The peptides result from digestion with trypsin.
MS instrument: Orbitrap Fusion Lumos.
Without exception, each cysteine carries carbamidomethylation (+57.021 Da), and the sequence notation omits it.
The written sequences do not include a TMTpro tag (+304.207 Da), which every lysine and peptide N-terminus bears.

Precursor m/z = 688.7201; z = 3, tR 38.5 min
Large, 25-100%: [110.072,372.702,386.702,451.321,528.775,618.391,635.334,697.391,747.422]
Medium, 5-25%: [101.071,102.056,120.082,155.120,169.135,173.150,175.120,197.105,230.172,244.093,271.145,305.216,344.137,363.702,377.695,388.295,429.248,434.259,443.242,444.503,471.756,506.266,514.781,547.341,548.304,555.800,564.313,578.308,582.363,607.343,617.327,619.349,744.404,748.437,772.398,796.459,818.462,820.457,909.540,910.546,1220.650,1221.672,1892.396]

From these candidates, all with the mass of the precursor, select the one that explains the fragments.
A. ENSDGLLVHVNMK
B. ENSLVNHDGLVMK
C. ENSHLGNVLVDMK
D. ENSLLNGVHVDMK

Option C.

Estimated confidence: 0.99
Ions assigned:
451.321,y1
582.363,y2
697.391,y3
796.459,y4
909.540,y5
434.259,b1
548.304,b2
635.334,b3
772.398,b4
386.702,b4++
443.242,b5++
471.756,b6++
528.775,b7++
578.308,b8++
617.327,b3-H2O
377.695,b4-H2O++
607.343,a3
744.404,a4
102.056,E immonium
110.072,H immonium
305.216,tag ion